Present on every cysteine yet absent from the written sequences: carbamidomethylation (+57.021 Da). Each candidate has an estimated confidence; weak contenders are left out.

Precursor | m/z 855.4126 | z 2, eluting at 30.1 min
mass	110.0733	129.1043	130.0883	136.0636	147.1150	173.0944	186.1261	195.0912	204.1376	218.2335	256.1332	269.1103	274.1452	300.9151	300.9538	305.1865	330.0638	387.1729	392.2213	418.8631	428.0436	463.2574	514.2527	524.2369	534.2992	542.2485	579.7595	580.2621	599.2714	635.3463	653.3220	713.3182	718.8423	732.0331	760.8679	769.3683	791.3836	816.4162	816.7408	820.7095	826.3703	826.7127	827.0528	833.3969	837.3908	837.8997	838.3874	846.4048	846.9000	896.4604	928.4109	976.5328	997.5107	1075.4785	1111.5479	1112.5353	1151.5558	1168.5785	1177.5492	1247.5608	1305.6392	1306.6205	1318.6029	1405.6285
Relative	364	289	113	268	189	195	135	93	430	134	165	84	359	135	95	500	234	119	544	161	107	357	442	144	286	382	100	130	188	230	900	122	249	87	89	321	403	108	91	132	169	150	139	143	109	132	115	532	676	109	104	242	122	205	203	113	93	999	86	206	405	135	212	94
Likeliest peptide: TATMHGNTNFTAASTGK (0.99)
Modifications: none
Share of listed intensity explained: 76%
Cleavages seen: 15 of 16
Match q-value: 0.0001
Measured neutral mass: 1708.811 Da
Labelled peaks: imm(H) 110.0733; y1-H2O 129.1043; y1-NH3 130.0883; y1 147.1150; b2 173.0944; y2-H2O 186.1261; int(HG) 195.0912; y2 204.1376; b3-H2O 256.1332; int(MH) 269.1103; b3 274.1452; y3 305.1865; b4-H2O 387.1729; y4 392.2213; y5 463.2574; a5 514.2527; b5-H2O 524.2369; y6 534.2992; b5 542.2485; b11-H2O++ 579.7595; b11-H2O++ isotope 580.2621; b6 599.2714; y7 635.3463; y13++ 653.3220; b7 713.3182; y14++ 718.8423; y15++ 769.3683; precursor-H2O++ 846.4048; precursor-NH3++ 846.9000; y9 896.4604; b9 928.4109; y10 997.5107; b10 1075.4785; y11 1111.5479; y12-NH3 1151.5558; y12 1168.5785; b12 1247.5608; y13 1305.6392; b13 1318.6029; b14 1405.6285

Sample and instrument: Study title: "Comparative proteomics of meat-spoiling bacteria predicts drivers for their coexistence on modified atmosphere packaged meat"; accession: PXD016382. Conditions of this sample: material: bacterial cells; medium: meat simulation medium; time: exponential growth phase. Proteolysis: trypsin. Tandem mass spectra were obtained on Q Exactive HF-X by means of HCD fragmentation.